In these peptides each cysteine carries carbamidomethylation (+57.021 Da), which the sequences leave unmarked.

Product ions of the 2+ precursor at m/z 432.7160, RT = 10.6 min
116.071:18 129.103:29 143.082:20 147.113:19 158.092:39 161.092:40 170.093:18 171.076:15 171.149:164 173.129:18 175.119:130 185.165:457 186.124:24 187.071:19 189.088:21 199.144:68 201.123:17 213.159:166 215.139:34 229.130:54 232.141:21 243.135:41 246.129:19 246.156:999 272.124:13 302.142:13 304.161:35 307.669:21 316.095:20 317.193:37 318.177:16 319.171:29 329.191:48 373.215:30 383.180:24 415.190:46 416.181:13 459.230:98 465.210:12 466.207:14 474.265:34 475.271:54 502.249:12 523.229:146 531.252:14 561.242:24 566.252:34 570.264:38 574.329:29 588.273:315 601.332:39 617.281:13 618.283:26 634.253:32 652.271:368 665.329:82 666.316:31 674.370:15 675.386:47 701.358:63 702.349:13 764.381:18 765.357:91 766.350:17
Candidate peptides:
1. VLEGM[Oxidation]SGR (0.99)
Elemental formula: C34H61N11O13S
Intensity explained: 44%
Cleavages seen: 7 of 7
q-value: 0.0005
Order not shown by the fragments: none
Matched peaks:
116.071 18 ?
129.103 29 ?
143.082 20 ?
147.113 19 ?
158.092 39 y_1-NH3
161.092 40 ?
170.093 18 ?
171.076 15 ?
171.149 164 ?
173.129 18 ?
175.119 130 y_1
185.165 457 a_2
186.124 24 ?
187.071 19 ?
189.088 21 ?
199.144 68 ?
201.123 17 ?
213.159 166 b_2
215.139 34 ?
229.130 54 ?
232.141 21 y_2
243.135 41 ?
246.129 19 ?
246.156 999 ?
272.124 13 ?
302.142 13 y_3-NH3
304.161 35 ?
307.669 21 ?
316.095 20 ?
317.193 37 ?
318.177 16 ?
319.171 29 y_3
329.191 48 ?
373.215 30 ?
383.180 24 y_7²⁺
415.190 46 ?
416.181 13 ?
459.230 98 y_5-CH4SO
465.210 12 ?
466.207 14 y_4
474.265 34 ?
475.271 54 ?
502.249 12 ?
523.229 146 y_5
531.252 14 ?
561.242 24 ?
566.252 34 ?
570.264 38 ?
574.329 29 ?
588.273 315 y_6-CH4SO
601.332 39 ?
617.281 13 ?
618.283 26 ?
634.253 32 ?
652.271 368 y_6
665.329 82 ?
666.316 31 ?
674.370 15 ?
675.386 47 ?
701.358 63 y_7-CH4SO
702.349 13 ?
764.381 18 ?
765.357 91 y_7
766.350 17 ?

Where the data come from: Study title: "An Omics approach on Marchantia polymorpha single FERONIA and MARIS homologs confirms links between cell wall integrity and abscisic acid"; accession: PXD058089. Taxonomy: Marchantia polymorpha. Protease for the digest: trypsin. Data were collected with HCD fragmentation on Q Exactive Plus.